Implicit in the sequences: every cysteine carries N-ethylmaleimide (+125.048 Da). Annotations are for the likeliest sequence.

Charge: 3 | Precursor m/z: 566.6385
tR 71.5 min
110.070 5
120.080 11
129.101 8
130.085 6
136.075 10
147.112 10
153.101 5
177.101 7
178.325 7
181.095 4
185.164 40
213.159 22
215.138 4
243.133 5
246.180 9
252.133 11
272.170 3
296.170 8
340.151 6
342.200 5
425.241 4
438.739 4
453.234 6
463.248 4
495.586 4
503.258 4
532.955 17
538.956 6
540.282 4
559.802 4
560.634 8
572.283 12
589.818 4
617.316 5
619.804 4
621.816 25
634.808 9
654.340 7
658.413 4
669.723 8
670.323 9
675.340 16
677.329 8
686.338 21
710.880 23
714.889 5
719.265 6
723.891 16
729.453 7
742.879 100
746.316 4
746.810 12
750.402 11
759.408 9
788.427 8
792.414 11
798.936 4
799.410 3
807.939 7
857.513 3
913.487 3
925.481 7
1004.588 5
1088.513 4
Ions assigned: 147.112 -> y1, 246.180 -> y2, 658.413 -> y6, 729.453 -> y7, 857.513 -> y8, 1004.588 -> y9, 723.891 -> y13²⁺, 759.408 -> y14²⁺, 807.939 -> y15²⁺, 538.956 -> y15³⁺, 181.095 -> b2, 252.133 -> b3, 634.808 -> b12²⁺, 670.323 -> b13²⁺, 129.101 -> y1-H2O, 130.085 -> y1-NH3, 714.889 -> y13-H2O²⁺, 750.402 -> y14-H2O²⁺, 798.936 -> y15-H2O²⁺, 799.410 -> y15-NH3²⁺, 153.101 -> a2, 560.634 -> precursor-H2O³⁺, 110.070 -> immonium H, 120.080 -> immonium F
Putative peptide: T[Dehydrated]PATFGHFQALDAIVK (fairly high, 90%)
Mods: dehydration on T1
Monoisotopic mass: 1696.8937 Da
Precursor error: -0.0 ppm
Share of listed intensity explained: 28%
Cleavages seen: 11 of 15
Order taken from the database: T4-H7, L11-D12

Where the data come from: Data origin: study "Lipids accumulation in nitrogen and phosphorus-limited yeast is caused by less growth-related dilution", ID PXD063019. The study's record names Yarrowia lipolytica and Rhodotorula toruloides. Conditions of this sample: strain: IFO0880; material: cells; method: label-free data-dependent acquisition, Orbitrap Fusion Lumos. Enzyme: trypsin. Fragmentation method: HCD.